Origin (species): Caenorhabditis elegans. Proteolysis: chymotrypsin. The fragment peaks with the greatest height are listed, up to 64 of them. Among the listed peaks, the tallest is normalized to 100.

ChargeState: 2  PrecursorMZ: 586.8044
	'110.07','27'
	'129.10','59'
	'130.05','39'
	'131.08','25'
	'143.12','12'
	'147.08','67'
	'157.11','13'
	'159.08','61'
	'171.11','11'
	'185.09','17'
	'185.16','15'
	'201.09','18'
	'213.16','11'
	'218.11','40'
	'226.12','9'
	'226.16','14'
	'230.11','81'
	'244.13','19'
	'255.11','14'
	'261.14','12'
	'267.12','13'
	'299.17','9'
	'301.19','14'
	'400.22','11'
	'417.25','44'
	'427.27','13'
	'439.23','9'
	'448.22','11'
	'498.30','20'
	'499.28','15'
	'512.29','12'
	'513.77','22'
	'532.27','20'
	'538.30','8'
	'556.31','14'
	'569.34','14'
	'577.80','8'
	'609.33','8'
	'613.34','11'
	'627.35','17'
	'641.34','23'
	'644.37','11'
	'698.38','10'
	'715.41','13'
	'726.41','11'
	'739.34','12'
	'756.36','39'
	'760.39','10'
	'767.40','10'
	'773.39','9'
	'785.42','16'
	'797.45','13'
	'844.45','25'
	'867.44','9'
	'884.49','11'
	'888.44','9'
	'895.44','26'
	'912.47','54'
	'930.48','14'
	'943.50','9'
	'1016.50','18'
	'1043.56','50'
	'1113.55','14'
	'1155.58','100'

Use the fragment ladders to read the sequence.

The precursor at m/z 586.8044, charge 2+, has a neutral mass of 1171.594 Da.

The y ladder begins at 19.018 (water plus a proton) and is read from the C-terminus:
y2 261.14: +242.12 = possibly E + L/I, or K + N
y3 417.25: +156.11 = R
y4 532.27: +115.02 = D
y6 760.39: +228.12 = possibly D + L/I, or E + V
y7 888.44: +128.05 = Q
y8 1016.50: +128.06 = Q
MH+ minus the last y ion: 156.10 = R

Beginning at a proton (1.007), read the b ions from the N-terminus:
b 512.29: +511.28 = an unresolved gap
b 641.34: +129.05 = E
b 756.36: +115.02 = D
b 912.47: +156.11 = R
Beyond the last b ion, up to the whole peptide (MH+, less water): 242.12 = possibly E + L/I, or K + N, or N + Q

From b 512.29, y 760.39 and the neutral mass: 99.07 = V

That gives RQQVEDR[242.12]; these steps do not settle the rest.

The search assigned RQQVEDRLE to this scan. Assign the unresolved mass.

242.12 = LE (calculated 242.127)
Its calculated mass is 1171.595 Da, and the precursor gives 1171.594.

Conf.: 0.99
Marked peaks:
- 130.05: y1-H2O
- 261.14: y2
- 400.22: y3-NH3
- 417.25: y3
- 448.22: b7-NH3++
- 512.29: b4
- 532.27: y4
- 577.80: precursor-H2O++
- 613.34: a5
- 641.34: b5
- 739.34: b6-NH3
- 756.36: b6
- 760.39: y6
- 888.44: y7
- 895.44: b7-NH3
- 912.47: b7
- 1016.50: y8